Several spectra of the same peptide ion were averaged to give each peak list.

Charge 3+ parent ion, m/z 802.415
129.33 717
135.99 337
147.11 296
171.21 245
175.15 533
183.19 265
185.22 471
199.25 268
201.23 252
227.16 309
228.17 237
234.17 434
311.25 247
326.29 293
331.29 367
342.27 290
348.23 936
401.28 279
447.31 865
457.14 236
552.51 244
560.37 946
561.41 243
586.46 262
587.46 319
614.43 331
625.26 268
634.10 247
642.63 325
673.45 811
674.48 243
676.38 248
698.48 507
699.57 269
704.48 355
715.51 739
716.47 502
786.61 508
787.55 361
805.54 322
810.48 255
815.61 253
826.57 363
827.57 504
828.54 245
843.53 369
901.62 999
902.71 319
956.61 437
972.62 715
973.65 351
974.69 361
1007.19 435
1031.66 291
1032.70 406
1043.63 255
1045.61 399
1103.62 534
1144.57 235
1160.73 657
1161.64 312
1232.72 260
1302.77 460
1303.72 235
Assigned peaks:
ion	m/z
y(1)	147.11
y(2)	234.17
y(3)	348.23
y(4)	447.31
y(5)	560.37
y(6)	673.45
y(7)	786.61
y(8)	901.62
y(9)	972.62
y(10)	1103.62
y(10)^2	552.51
y(11)	1160.73
b(6)	698.48
b(7)	827.57
b(8)	956.61
b(9)	1043.63
b(10)	1144.57
b(12)	1302.77
a(3)	311.25
b(15)^2 or b(7)-NH3	810.48
y(5) 13C	561.41
y(6) 13C	674.48
b(6) 13C	699.57
b(7) 13C	828.54
y(8) 13C	902.71
y(9) 13C	973.65
y(11) 13C	1161.64
b(12) 13C	1303.72
Candidate: KPIDMIEESTTGMADLILVNSK (near certain, 99%)
Modified residues: none; Elemental formula: C103H177N25O36S2; Calculated monoisotopic mass: 2404.2229 Da; Bonds covered: 16 of 21

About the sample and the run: This sample is of Zea mays origin. The technique used to fragment the peptides was HCD. Fragment tolerance: 0.5 m/z.